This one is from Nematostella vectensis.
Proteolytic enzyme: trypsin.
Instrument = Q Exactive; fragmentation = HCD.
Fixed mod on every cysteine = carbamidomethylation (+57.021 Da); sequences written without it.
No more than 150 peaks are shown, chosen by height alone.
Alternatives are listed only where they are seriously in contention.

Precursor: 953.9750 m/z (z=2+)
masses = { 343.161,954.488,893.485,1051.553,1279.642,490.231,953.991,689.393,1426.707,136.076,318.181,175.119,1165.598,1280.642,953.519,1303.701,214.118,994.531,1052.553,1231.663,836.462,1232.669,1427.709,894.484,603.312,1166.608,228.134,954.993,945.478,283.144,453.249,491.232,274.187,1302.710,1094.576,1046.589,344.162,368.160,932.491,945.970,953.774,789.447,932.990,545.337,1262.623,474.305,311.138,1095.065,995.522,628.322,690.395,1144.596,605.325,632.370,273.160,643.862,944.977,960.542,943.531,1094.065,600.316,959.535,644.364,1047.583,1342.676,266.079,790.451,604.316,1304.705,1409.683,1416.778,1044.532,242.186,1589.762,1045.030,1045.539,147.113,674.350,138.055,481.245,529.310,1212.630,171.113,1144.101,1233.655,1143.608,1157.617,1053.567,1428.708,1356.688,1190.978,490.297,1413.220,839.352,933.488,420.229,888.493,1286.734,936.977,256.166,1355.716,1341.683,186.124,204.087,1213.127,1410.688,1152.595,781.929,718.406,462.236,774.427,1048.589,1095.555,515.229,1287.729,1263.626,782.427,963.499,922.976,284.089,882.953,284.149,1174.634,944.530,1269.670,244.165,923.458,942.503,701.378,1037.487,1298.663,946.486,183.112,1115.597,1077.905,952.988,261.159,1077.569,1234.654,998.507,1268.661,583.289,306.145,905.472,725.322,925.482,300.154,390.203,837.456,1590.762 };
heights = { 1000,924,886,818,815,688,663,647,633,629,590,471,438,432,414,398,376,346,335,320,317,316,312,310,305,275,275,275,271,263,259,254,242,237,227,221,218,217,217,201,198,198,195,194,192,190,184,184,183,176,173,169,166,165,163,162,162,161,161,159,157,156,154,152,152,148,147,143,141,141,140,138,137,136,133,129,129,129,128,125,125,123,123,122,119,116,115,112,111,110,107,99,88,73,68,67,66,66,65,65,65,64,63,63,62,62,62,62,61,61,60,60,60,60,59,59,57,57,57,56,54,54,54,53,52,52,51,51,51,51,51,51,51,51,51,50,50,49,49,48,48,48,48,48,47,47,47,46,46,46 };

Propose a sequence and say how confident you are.
LGFYFNNGTGFGSASIVR
Match confidence: firm, 99%

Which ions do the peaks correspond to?
893.485 = y9, 1051.553 = y11, 1279.642 = y13, 689.393 = y7, 1426.707 = y14, 136.076 = Imm-Y, 318.181 = b3, 175.119 = y1, 1165.598 = y12, 1280.642 = y13 M+1, 994.531 = y10, 1052.553 = y11 M+1, 836.462 = y8, 1427.709 = y14 M+1, 894.484 = y9 M+1, 1166.608 = y12 M+1, 945.478 = parent-H2O^2 M+1, 283.144 = int(FY-CO), 453.249 = a4, 274.187 = y2, 368.160 = int(GFY), 545.337 = y5, 1262.623 = y13-NH3, 474.305 = y4, 311.138 = int(FY), 690.395 = y7 M+1, 632.370 = y6, 944.977 = parent-H2O^2, 1409.683 = y14-NH3, 1589.762 = y15, 481.245 = b4, 171.113 = b2, 1428.708 = y14 M+2, 1410.688 = y14-NH3 M+1, 515.229 = int(GFYF), 1263.626 = y13-NH3 M+1, 284.149 = int(FY-CO) M+1, 306.145 = int(TGF), 725.322 = b6-NH3, 1590.762 = y15 M+1

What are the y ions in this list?
y1, y2, y4, y5, y6, y7, y8, y9, y10, y11, y12, y13, y14 and y15.

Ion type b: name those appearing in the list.
b2, b3 and b4.

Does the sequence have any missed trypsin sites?
None.